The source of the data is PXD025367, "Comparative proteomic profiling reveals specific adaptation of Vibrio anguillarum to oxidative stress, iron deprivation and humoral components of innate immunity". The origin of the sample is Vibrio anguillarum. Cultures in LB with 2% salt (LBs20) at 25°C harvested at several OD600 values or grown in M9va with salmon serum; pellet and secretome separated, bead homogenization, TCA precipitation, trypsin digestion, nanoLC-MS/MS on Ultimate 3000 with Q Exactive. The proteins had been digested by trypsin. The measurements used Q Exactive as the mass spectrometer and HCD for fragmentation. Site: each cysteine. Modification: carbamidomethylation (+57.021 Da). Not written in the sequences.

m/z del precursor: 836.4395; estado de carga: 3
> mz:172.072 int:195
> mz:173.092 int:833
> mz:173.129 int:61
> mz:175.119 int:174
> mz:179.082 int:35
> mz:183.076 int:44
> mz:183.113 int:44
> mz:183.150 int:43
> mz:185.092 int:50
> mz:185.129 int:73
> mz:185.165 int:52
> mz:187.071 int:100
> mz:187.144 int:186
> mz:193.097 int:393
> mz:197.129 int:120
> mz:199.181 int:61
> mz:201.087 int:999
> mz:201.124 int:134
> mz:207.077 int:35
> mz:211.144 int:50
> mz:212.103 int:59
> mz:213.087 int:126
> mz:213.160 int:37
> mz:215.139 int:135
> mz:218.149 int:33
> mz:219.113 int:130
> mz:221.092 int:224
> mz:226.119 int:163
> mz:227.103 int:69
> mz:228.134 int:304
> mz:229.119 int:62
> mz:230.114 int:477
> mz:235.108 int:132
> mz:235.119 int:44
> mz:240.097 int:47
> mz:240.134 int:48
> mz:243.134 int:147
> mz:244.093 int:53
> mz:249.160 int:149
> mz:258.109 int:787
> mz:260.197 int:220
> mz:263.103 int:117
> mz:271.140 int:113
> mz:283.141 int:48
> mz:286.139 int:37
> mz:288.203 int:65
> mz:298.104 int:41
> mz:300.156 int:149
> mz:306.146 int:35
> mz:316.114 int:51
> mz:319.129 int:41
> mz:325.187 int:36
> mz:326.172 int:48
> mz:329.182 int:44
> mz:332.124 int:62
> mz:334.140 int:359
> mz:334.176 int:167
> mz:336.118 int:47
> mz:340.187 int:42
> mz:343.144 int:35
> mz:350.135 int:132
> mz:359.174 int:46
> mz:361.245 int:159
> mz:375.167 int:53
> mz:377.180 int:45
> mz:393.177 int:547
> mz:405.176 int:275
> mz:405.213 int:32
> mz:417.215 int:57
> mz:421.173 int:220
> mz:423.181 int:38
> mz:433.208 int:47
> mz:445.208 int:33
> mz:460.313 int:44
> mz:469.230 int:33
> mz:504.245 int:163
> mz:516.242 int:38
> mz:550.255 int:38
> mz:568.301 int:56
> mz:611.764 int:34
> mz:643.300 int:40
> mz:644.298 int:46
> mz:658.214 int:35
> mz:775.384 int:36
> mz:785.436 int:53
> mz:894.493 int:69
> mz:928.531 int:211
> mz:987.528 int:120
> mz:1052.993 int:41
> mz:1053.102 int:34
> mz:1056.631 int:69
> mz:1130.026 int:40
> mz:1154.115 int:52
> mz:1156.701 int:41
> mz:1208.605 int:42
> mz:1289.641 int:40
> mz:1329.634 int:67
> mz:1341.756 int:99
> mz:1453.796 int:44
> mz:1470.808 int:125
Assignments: 260.197: y2 | 361.245: y3 | 460.313: y4 | 928.531: y8 | 1056.631: y9 | 1341.756: y12 | 1470.808: y13 | 785.436: y14^2+ | 894.493: y16^2+ | 987.528: y18^2+ | 1154.115: y21^2+ | 201.087: b2 | 258.109: b3 | 421.173: b4 | 183.076: b2-H2O | 240.097: b3-H2O | 516.242: b5-H2O | 173.092: a2 | 230.114: a3 | 393.177: a4 | 286.139: internal VEG | 298.104: internal EGE-H2O | 300.156: internal IAD | 316.114: internal EGE | 332.124: internal EGY-H2O | 334.140: internal ADF | 334.176: internal GYI | 340.187: internal PEL | 350.135: internal EGY | 405.176: internal ADFA | 405.213: internal GYIA | 433.208: internal DFAV | 469.230: internal PELE | 568.301: internal PELEV
First choice: AEGYIADFAVEGEVKPELEVTLK
Match probability: 99%
Mods: none
Molecular formula: C114H179N25O38
Calculated monoisotopic mass: 2506.2843 Da
Precursor error: +4.9 ppm
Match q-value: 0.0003